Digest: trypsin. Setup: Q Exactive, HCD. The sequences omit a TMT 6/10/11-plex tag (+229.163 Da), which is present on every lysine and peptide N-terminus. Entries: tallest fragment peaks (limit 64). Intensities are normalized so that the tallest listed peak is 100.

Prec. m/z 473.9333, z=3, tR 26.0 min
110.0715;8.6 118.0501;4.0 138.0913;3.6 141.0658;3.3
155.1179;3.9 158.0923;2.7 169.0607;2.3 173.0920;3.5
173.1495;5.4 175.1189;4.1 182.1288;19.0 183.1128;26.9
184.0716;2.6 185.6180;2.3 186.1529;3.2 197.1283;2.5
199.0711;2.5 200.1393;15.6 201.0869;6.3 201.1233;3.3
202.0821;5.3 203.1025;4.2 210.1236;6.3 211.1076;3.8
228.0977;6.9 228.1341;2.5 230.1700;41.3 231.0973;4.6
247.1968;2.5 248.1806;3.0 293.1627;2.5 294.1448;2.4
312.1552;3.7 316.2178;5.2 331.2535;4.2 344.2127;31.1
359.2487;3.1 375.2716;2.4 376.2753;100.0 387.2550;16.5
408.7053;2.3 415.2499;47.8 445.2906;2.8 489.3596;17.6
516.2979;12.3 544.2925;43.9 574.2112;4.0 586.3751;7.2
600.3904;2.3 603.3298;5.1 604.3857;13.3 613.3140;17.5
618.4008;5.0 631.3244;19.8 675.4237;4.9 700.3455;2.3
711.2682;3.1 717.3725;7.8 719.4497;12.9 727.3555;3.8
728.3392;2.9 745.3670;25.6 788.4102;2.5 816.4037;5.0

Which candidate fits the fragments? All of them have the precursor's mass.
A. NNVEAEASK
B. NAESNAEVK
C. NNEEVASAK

NAESNAEVK, option B.

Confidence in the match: very strong
Fragment ions: 173.09 (AE-CO internal); 184.07 (SN-H2O internal); 201.09 (AE internal); 202.08 (SN internal); 230.17 (whole tag); 316.22 (a1); 344.21 (b1); 359.25 (y1-NH3); 376.28 (y1); 387.26 (a2); 415.25 (b2); 516.30 (a3); 544.29 (b3); 586.38 (y3-H2O); 603.33 (a4); 604.39 (y3); 613.31 (b4-H2O); 631.32 (b4); 675.42 (y4); 717.37 (a5); 727.36 (b5-H2O); 728.34 (b5-NH3); 745.37 (b5); 788.41 (a6); 816.40 (b6)